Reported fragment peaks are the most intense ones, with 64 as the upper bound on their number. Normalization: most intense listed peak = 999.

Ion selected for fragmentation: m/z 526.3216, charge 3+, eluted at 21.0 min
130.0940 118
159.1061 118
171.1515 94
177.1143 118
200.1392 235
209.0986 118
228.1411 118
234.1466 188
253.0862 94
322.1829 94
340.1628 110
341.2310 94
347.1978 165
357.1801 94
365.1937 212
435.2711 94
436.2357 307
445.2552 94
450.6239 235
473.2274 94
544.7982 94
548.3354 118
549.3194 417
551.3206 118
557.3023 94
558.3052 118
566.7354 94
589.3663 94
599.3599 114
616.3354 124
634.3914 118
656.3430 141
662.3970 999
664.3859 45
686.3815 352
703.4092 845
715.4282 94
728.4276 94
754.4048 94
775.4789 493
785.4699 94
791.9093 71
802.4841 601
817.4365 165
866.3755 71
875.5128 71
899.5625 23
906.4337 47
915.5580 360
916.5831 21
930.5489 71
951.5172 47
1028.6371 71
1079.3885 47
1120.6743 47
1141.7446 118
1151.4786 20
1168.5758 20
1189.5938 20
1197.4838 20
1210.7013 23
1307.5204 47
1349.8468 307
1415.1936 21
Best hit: NLHALILVNNKISK 99%
Modifications: none
Calculated mass: 1575.9461 Da
Precursor error: -2.0 ppm
Cleavages seen: 9 of 13
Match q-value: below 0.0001
Protein match: Decorin (DCN, P07585)
Measured neutral mass: 1575.943 Da
Residues the ladder does not order: N1-L2, N10-I12, S13-K14
Annotation: {"234.15": "y2", "589.37": "y5", "703.41": "y6", "802.48": "y7", "915.56": "y8", "1028.64": "y9", "1141.74": "y10", "1349.85": "y12", "365.19": "b3", "436.24": "b4", "549.32": "b5", "662.40": "b6", "775.48": "b7", "686.38": "y6-NH3", "200.14": "a2", "435.27": "LHAL internal"}

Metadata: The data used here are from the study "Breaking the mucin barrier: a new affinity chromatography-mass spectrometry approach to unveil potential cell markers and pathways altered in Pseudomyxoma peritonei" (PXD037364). Organisms in this study: Homo sapiens and Trypanosoma cruzi cruzi. Cleaved with trypsin. MS/MS acquired on TripleTOF 6600.